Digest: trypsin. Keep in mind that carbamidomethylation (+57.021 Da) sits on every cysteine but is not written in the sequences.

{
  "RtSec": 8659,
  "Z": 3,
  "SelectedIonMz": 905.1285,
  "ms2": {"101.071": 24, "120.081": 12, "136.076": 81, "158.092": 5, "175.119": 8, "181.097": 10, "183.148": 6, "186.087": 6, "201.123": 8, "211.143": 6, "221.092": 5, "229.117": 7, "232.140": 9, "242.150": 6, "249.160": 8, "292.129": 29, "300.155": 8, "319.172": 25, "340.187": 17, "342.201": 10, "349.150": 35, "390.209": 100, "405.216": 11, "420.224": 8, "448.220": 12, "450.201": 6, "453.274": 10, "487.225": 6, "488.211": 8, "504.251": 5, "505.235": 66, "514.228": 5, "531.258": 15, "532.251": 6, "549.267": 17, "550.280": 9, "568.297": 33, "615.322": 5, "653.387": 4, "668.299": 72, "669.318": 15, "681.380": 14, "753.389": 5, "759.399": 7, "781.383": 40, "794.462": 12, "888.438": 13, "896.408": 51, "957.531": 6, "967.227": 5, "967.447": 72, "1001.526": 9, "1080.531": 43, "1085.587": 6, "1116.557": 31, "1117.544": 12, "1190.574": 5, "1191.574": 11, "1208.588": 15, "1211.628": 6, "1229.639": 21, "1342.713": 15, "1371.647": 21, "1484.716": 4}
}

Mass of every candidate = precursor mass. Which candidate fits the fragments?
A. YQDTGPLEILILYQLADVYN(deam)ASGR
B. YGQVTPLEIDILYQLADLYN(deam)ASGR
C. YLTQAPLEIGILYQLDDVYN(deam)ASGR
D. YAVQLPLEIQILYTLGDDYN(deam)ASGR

Result: B, YGQVTPLEIDILYQLADLYN(deam)ASGR. Matching the b and y ions to the spectrum gives 8 for A, 22 for B, 6 for C and 6 for D.

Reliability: secure
Explained peaks: 175.119 -> y(1) +R, 232.140 -> y(2) +G, 319.172 -> y(3) +S, 390.209 -> y(4) +A, 505.235 -> y(5) +N(deam), 668.299 -> y(6) +Y, 781.383 -> y(7) +L, 896.408 -> y(8) +D, 967.447 -> y(9) +A, 1080.531 -> y(10) +L, 1208.588 -> y(11) +Q, 1371.647 -> y(12) +Y, 221.092 -> b(2) +YG, 349.150 -> b(3) +Q, 448.220 -> b(4) +V, 549.267 -> b(5) +T, 759.399 -> b(7) +PL, 888.438 -> b(8) +E, 1001.526 -> b(9) +I, 1116.557 -> b(10) +D, 1229.639 -> b(11) +I, 1342.713 -> b(12) +L, 158.092 -> y(1)-NH3, 487.225 -> y(5)-H2O, 488.211 -> y(5)-NH3, 532.251 -> y(10)-NH3++, 1190.574 -> y(11)-H2O, 531.258 -> b(5)-H2O, 1211.628 -> b(11)-H2O, 420.224 -> a(4), 183.148 -> int(PL-CO), 186.087 -> int(GQ), 201.123 -> int(VT), 211.143 -> int(PL), 229.117 -> int(ID), 242.150 -> int(QL), 292.129 -> int(YQ), 300.155 -> int(LAD), 340.187 -> int(PLE), 342.201 -> int(IDI), 568.297 -> int(PLEID), 681.380 -> int(PLEIDI), 101.071 -> Imm-Q, 136.076 -> Imm-Y